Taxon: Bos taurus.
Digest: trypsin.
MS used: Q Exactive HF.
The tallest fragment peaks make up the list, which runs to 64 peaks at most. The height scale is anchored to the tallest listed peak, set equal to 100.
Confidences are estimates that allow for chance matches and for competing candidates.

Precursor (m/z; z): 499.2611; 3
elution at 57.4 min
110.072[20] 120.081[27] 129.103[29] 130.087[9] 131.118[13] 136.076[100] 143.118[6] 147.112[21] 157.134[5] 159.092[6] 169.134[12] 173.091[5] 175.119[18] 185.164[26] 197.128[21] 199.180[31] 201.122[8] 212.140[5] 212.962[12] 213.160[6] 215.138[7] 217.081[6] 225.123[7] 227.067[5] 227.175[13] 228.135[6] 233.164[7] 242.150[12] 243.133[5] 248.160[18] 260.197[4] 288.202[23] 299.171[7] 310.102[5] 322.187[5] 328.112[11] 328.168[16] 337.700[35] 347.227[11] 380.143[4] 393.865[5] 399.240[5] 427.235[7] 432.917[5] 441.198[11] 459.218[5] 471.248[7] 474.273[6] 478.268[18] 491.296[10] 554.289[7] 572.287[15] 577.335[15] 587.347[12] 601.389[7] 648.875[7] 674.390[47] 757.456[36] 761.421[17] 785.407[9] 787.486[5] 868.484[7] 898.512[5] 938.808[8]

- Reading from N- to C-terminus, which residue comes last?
  Lysine, written K.

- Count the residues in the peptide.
  Residues: 13.

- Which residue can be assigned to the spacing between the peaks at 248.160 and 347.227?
  The peaks are 99.067 apart, matching valine (V) with residue mass 99.068.

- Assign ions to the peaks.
  y1-H2O 129.10; y1-NH3 130.09; imm(Y) 136.08; y1 147.11; internal PV-CO 169.13; internal PV 197.13; a2 199.18; internal VT 201.12; internal LE-CO 215.14; internal DT 217.08; internal LE-H2O 225.12; b2 227.18; internal LE 243.13; y2 248.16; internal PVM 328.17; y6^2+ 337.70; y3 347.23; internal DTY 380.14; internal PVMV 427.24; b4 471.25; y4 478.27; b5-H2O 554.29; b5 572.29; y5 577.34; y6 674.39; y7 761.42

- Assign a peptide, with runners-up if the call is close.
  LLEDTYSPVMVTK
Match confidence: secure